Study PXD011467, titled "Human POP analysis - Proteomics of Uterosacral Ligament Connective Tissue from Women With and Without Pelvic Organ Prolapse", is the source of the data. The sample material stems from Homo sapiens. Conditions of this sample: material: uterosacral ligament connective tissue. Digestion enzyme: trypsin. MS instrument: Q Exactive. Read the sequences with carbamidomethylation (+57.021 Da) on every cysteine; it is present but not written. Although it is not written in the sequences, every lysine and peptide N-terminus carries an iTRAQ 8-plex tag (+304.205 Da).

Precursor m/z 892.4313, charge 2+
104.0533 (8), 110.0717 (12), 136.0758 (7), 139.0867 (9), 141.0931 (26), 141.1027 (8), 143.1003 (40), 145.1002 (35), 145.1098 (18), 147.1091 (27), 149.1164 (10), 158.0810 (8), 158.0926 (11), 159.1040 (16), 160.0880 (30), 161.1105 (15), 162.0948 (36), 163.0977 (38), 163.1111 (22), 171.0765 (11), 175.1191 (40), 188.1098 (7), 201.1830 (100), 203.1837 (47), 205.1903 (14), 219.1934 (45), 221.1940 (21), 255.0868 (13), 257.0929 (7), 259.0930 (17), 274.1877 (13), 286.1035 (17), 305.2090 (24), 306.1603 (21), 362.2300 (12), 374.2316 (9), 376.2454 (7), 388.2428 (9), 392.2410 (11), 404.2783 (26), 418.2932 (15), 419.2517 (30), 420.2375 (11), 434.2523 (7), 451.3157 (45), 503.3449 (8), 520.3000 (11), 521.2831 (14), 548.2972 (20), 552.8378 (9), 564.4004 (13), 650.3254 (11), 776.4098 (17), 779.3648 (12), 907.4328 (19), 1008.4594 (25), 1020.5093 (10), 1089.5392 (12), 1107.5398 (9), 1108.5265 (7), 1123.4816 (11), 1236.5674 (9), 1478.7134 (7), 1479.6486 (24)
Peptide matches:
* NEIDMSNIQEMR 99%
Modified residues: only the fixed ones
Monoisotopic mass: 1782.8547 Da
Precursor error: -3.7 ppm
Share of listed intensity explained: 18%
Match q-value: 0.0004
Species: Homo sapiens
Precursor neutral mass: 1782.848 Da
Peak annotations: 104.0533 -> M immonium | 158.0926 -> y1-NH3 | 175.1191 -> y1 | 306.1603 -> y2 | 419.2517 -> b1 | 520.3000 -> a2 | 548.2972 -> b2 | 776.4098 -> b4 | 1008.4594 -> y8 | 1108.5265 -> b7 | 1123.4816 -> y9 | 1236.5674 -> y10 | 1478.7134 -> b10